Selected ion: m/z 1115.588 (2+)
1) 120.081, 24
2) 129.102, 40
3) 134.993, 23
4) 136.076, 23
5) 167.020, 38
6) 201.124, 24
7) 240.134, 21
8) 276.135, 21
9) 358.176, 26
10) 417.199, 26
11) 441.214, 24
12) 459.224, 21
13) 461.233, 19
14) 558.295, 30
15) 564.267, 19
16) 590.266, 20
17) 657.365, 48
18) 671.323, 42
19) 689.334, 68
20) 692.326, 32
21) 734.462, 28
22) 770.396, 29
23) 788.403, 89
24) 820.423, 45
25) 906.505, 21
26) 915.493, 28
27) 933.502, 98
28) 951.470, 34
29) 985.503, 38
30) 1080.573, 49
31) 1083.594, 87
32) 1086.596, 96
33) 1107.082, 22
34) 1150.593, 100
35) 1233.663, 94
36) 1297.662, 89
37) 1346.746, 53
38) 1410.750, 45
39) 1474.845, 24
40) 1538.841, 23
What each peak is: 734.46 (y6+) | 906.51 (y8+) | 1150.59 (y10+) | 1297.66 (y11+) | 1410.75 (y12+) | 1538.84 (y13+) | 201.12 (b2+) | 417.20 (b4+) | 564.27 (b5+) | 692.33 (b6+) | 820.42 (b7+) | 933.50 (b8+) | 1080.57 (b9+) | 1086.60 (y10-CH4SO+) | 1233.66 (y11-CH4SO+) | 1346.75 (y12-CH4SO+) | 1474.85 (y13-CH4SO+) | 915.49 (b8-H2O+) | 276.14 (int FQ) | 120.08 (imm(F)) | 136.08 (imm(Y))
Candidate: VTTDFQKIFPM(ox)GDRLYIGL (0.99)
Modifications: oxidation on M11; Chemical formula: C103H160N24O29S; Theoretical neutral mass: 2229.1504 Da; Matched intensity: 57%; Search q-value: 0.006; Taxon: Homo sapiens; Neutral mass: 2229.161 Da

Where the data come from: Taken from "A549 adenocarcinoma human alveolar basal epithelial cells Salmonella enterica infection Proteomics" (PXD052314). The study covers Escherichia coli and Homo sapiens. Conditions of this sample: strain: A549; material: cells. Prep note: protease digestion skipped. Instrument: Orbitrap Exploris 480, HCD.